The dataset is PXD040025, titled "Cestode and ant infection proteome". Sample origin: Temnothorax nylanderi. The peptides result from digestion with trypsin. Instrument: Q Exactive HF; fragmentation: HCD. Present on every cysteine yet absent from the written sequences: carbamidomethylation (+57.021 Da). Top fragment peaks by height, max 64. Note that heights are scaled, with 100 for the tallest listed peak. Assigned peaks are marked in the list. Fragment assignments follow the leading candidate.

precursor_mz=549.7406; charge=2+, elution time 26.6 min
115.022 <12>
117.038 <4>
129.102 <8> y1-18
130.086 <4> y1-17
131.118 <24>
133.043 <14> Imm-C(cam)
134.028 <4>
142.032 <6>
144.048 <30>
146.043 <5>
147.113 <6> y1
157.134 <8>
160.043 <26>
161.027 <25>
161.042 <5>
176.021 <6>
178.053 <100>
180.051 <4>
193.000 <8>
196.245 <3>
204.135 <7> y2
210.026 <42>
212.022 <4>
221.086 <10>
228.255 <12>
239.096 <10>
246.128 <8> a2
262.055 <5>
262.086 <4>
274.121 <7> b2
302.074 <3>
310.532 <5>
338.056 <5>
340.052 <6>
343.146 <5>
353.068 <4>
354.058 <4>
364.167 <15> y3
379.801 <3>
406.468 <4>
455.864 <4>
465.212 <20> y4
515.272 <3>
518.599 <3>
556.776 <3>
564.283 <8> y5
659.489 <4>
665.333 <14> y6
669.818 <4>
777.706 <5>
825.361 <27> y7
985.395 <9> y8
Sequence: LCCTVTCGK
Reliability: near certain, 99%
Mods: only the fixed ones
Molecular formula: C42H75N13O15S3
Error: -0.1 ppm
Intensity explained: 26%
Precursor neutral mass: 1097.467 Da
Order not shown by the fragments: none